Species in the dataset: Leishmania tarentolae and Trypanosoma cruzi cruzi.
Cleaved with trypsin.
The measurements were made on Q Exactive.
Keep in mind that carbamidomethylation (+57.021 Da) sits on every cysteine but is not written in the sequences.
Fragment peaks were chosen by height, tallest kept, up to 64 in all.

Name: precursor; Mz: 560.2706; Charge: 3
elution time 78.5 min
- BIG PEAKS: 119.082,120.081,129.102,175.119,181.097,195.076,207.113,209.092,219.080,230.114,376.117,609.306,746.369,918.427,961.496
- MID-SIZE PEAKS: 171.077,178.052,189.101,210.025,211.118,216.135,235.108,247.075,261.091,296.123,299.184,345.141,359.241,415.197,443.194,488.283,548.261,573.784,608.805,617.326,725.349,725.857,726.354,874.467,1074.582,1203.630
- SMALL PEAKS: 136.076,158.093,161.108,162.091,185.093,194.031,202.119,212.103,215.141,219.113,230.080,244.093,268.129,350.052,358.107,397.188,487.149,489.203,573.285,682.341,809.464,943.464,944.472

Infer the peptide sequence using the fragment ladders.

Neutral mass 1677.790 Da (precursor m/z 560.2706, 3+).

y ladder, starting at 19.018 for water plus a proton, read from the C-terminus:
y1 175.119: +156.101 = R
y3 359.241: +184.122 = a gap (could be A + L/I, in either order)
y4 488.283: +129.042 = E
y5 617.326: +129.043 = E
y6 746.369: +129.043 = E
y7 874.467: +128.098 = K
y8 961.496: +87.029 = S
y9 1074.582: +113.086 = L/I
y10 1203.630: +129.048 = E
Taking the last y ion from MH+ leaves 475.17 = an unread stretch

Reading from the N-terminal end, the b series starts at a proton (1.007):
b2 230.114: +229.107 = a gap (could be Q + T, in either order)
b3 345.141: +115.027 = D

Between the cleavages of b 345.141 and y 1203.630, by the precursor mass: 131.03 = M

Together the steps give {229.107}DMELSKEEE{184.122}R, with each open stretch written as its mass. I and L are not distinguished.

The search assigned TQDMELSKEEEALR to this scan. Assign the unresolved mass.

TQ accounts for the 229.107 gap (calc. 229.106).
AL accounts for the 184.122 gap (calc. 184.121).
Calculated mass 1677.788 Da; observed 1677.790 Da.

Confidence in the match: confident, 99%
Explained peaks:
158.093 → y1-NH3
175.119 → y1
202.119 → a2
212.103 → b2-H2O
230.114 → b2
345.141 → b3
358.107 → internal DME-H2O
359.241 → y3
376.117 → internal DME
488.283 → y4
489.203 → internal DMEL
617.326 → y5
725.349 → y12++
746.369 → y6
874.467 → y7
944.472 → y8-NH3
961.496 → y8
1074.582 → y9
1203.630 → y10